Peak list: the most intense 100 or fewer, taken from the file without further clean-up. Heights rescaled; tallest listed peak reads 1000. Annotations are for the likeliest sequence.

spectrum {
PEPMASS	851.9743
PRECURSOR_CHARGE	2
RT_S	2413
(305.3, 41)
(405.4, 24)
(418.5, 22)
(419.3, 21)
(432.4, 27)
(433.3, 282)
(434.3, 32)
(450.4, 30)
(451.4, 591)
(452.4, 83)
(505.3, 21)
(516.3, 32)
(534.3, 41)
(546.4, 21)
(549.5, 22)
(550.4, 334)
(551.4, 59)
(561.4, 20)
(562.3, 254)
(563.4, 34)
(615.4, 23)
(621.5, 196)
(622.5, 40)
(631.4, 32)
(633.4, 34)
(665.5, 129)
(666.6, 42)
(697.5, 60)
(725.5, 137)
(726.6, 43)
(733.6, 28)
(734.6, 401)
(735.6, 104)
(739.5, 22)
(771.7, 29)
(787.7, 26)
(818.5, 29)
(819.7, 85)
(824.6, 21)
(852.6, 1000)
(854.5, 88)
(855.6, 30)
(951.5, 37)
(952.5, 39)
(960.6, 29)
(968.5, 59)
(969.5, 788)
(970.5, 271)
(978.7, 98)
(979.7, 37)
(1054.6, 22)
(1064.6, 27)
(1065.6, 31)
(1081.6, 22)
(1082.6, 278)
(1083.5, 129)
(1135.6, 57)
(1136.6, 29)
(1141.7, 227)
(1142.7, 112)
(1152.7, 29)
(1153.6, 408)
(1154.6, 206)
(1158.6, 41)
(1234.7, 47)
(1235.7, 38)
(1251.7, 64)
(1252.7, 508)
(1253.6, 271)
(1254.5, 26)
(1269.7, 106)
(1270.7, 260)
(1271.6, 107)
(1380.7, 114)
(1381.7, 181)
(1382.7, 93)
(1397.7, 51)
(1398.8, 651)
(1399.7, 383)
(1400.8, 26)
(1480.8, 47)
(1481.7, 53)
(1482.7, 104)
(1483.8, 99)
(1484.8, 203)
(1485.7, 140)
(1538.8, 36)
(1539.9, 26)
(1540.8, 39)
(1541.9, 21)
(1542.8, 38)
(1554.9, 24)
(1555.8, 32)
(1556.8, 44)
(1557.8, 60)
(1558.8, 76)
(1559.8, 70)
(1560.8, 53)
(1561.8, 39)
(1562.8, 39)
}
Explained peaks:
969.5,b5
451.4,y1
1252.7,b8
1153.6,b7
734.6,y4
550.4,y2
433.3,b1
1082.6,b6
970.5,b5 13C
1253.6,b8 13C
1270.7,y8
562.3,b2
1141.7,y7
1154.6,b7 13C
621.5,y3
725.5,b3
1083.5,b6 13C
1142.7,y7 13C
1271.6,y8 13C
735.6,y4 13C
978.7,y6
854.5,b4
452.4,y1 13C
697.5,a3
551.4,y2 13C
1135.6,b7-18
1234.7,b8-18
726.6,b3 13C
534.3,a2
622.5,y3 13C
952.5,b5-17
951.5,b5-18
979.7,y6 13C
563.4,b2 13C
1065.6,b6-17
855.6,b4 13C
960.6,y6-18
1064.6,b6-18
405.4,a1
1054.6,a6
Call: (itraq8)-QEYEDIAVK(itraq8)
Confidence: 99%
Competing matches: nothing close
Mods: an iTRAQ 8-plex tag on the N-terminus and an iTRAQ 8-plex tag on K9
Molecular formula: C62[13C]14H123N17[15N]2O24
Matched intensity: 58%
Cleavages seen: 8 of 8
Precursor neutral mass: 1701.934 Da

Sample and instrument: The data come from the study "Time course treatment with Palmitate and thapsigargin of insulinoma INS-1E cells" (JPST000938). Derived from Rattus rattus. Sample conditions: material: INS-1E insulinoma cells; strain: INS-1E. Proteins were proteolysed with trypsin. How were the spectra acquired? On LTQ Orbitrap Velos, using CID. The fragment scans are low resolution (about ±0.5 m/z).